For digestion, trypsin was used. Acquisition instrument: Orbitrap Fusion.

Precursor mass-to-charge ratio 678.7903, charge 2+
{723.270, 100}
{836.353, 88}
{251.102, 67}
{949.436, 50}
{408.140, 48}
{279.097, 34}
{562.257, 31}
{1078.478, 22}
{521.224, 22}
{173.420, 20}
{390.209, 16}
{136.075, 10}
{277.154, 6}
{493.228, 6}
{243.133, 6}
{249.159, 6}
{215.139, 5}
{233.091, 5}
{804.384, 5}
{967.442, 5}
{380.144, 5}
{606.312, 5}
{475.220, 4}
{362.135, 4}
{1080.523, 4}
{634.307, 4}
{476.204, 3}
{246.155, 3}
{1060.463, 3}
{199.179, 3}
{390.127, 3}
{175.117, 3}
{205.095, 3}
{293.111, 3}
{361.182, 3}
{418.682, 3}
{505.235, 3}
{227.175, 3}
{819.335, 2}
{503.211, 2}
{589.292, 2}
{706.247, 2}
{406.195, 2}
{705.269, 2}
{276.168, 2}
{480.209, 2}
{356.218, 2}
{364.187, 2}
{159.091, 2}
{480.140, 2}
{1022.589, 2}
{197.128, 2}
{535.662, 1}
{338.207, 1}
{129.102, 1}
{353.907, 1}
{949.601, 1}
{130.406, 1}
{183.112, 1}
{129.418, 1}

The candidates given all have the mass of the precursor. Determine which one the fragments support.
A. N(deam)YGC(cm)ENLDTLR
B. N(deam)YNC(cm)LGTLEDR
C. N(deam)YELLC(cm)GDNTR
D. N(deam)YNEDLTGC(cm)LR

C, i.e. N(deam)YELLC(cm)GDNTR.

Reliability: 99%
Identified fragments: {"136.075": "immonium Y", "175.117": "y1", "199.179": "internal LL-CO", "215.139": "internal EL-CO", "227.175": "internal LL", "243.133": "internal EL", "251.102": "a2", "276.168": "y2", "279.097": "b2", "293.111": "internal YE", "338.207": "internal ELL-H2O", "356.218": "internal ELL", "362.135": "y6²⁺", "380.144": "a3", "390.127": "b3-H2O", "390.209": "y3", "406.195": "internal YEL", "408.140": "b3", "418.682": "y7²⁺", "475.220": "y8²⁺", "493.228": "a4", "503.211": "b4-H2O", "505.235": "y4", "521.224": "b4", "562.257": "y5", "606.312": "a5", "634.307": "b5", "705.269": "y6-H2O", "706.247": "y6-NH3", "723.270": "y6", "819.335": "y7-NH3", "836.353": "y7", "949.436": "y8", "1060.463": "y9-H2O", "1078.478": "y9"}